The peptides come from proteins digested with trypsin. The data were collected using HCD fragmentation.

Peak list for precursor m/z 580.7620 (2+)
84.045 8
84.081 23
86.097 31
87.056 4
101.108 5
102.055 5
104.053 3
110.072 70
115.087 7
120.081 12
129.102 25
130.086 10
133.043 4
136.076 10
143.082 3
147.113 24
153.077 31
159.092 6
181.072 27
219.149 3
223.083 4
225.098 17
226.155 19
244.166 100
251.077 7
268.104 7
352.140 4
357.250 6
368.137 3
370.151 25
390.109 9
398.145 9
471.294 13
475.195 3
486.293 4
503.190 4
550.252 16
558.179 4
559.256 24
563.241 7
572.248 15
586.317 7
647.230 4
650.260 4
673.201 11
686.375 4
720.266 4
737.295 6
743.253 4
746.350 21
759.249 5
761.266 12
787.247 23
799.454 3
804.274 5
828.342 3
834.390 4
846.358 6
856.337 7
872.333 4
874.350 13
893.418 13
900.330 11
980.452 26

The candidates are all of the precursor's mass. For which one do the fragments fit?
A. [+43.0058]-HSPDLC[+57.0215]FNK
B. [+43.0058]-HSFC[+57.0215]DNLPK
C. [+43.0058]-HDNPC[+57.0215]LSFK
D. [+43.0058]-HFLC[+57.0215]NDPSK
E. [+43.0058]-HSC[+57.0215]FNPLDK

B. For the b and y ions, the match counts are 5 for A, 11 for B, 3 for C, 3 for D and 6 for E.

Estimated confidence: 0.99
Explained peaks: 147.11 -> y1; 244.17 -> y2; 357.25 -> y3; 471.29 -> y4; 586.32 -> y5; 746.35 -> y6; 893.42 -> y7; 980.45 -> y8; 181.07 -> b1; 268.10 -> b2; 804.27 -> b6; 129.10 -> y1-H2O; 130.09 -> y1-NH3; 226.16 -> y2-H2O; 787.25 -> b6-NH3; 900.33 -> b7-NH3; 153.08 -> a1; 572.25 -> prec-NH3^2; 390.11 -> internal C[+57.0215]DN; 503.19 -> internal C[+57.0215]DNL; 84.08 -> Imm-K-NH3; 86.10 -> Imm-L/I; 87.06 -> Imm-N; 101.11 -> Imm-K; 110.07 -> Imm-H; 120.08 -> Imm-F; 133.04 -> Imm-C(cam)